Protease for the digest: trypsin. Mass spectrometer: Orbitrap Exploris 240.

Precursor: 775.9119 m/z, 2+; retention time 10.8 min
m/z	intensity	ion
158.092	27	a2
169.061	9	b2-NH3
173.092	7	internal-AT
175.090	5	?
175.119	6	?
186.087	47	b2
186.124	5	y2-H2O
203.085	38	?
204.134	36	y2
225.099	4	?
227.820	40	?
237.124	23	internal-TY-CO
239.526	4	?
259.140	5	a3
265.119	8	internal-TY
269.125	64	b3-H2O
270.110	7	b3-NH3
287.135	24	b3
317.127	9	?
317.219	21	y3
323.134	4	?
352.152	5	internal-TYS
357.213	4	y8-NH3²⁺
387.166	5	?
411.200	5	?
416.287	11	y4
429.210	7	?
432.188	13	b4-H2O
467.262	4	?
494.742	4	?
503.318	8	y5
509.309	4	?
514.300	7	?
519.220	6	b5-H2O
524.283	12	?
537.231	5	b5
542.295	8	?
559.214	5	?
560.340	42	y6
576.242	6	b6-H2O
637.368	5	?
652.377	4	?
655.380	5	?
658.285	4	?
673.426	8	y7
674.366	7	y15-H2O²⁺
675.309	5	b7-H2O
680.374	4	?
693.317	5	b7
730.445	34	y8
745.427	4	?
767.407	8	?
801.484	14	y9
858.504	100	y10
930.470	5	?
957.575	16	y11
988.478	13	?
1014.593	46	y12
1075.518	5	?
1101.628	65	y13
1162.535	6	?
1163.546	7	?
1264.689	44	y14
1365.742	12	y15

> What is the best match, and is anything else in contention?
NATYSGVGAGIGSVIGK
Est. probability: 0.99

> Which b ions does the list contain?
b2, b3, b5 and b7.

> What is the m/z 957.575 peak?
For m/z 957.575, the assignment is y11: the last 11 residues (VGAGIGSVIGK), charge 1+.